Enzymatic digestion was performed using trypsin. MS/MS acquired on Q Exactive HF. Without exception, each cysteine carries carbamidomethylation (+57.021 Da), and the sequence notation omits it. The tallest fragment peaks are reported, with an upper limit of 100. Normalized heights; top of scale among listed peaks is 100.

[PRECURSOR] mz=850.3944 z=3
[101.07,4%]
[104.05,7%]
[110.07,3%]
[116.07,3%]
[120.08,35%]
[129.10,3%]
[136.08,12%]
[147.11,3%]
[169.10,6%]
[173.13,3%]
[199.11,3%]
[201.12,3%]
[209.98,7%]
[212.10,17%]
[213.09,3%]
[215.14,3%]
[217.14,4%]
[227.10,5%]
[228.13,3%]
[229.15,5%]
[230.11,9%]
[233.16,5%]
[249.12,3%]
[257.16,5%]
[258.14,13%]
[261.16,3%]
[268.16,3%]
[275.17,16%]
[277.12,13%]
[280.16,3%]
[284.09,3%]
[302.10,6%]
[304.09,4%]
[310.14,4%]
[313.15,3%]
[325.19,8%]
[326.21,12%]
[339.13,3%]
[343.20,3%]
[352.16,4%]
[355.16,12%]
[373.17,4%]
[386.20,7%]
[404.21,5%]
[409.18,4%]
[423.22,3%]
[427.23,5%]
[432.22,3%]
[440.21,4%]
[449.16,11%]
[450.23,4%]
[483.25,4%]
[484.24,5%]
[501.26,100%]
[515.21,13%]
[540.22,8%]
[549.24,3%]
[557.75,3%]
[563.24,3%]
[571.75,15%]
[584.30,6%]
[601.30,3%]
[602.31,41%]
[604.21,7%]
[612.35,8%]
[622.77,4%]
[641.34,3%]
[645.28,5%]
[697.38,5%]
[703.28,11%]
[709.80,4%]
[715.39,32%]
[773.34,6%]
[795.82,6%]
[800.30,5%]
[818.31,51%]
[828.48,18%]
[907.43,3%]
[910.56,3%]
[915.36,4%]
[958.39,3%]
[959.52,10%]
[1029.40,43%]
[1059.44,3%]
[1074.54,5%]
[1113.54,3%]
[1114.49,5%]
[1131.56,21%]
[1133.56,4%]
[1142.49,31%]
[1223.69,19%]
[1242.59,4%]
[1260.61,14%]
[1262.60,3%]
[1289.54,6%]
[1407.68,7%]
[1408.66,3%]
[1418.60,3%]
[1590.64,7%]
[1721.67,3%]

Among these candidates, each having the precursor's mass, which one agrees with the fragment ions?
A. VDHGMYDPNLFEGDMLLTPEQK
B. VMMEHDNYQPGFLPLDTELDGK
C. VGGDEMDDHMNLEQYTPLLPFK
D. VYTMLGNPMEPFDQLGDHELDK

Option A, VDHGMYDPNLFEGDMLLTPEQK.

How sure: 0.99
Ion assignments: {"Q immonium": 101.07, "M immonium": 104.05, "H immonium": 110.07, "F immonium": 120.08, "y1-18": 129.10, "Y immonium": 136.08, "y1": 147.11, "int. TP": 199.11, "int. PN": 212.10, "int. DP": 213.09, "int. LT": 215.14, "int. PE": 227.10, "int. NL": 228.13, "int. LF-28": 233.16, "int. FE-28": 249.12, "y2-18": 257.16, "y2-17": 258.14, "int. LF": 261.16, "y2": 275.17, "int. FE": 277.12, "int. EGD-18": 284.09, "int. EGD": 302.10, "int. GDM": 304.09, "int. PNL": 325.19, "b3": 352.16, "int. PEQ": 355.16, "y3-18": 386.20, "y3": 404.21, "b4": 409.18, "int. DPNL": 440.21, "int. FEGD": 449.16, "y4-18": 483.25, "y4-17": 484.24, "y4": 501.26, "b9^2+": 515.21, "b5": 540.22, "b10-17^2+": 563.24, "b10^2+": 571.75, "y5-18": 584.30, "int. PNLFE": 601.30, "y5": 602.31, "b11^2+": 645.28, "y6-18": 697.38, "b6": 703.28, "b12^2+": 709.80, "y6": 715.39, "b14^2+": 795.82, "b7-18": 800.30, "b7": 818.31, "y7": 828.48, "b8": 915.36, "y8": 959.52, "b9": 1029.40, "y9": 1074.54, "y10-18": 1113.54, "a10": 1114.49, "y10": 1131.56, "b10": 1142.49, "y11-18": 1242.59, "y11": 1260.61, "b11": 1289.54, "y12": 1407.68, "b12": 1418.60, "b14": 1590.64}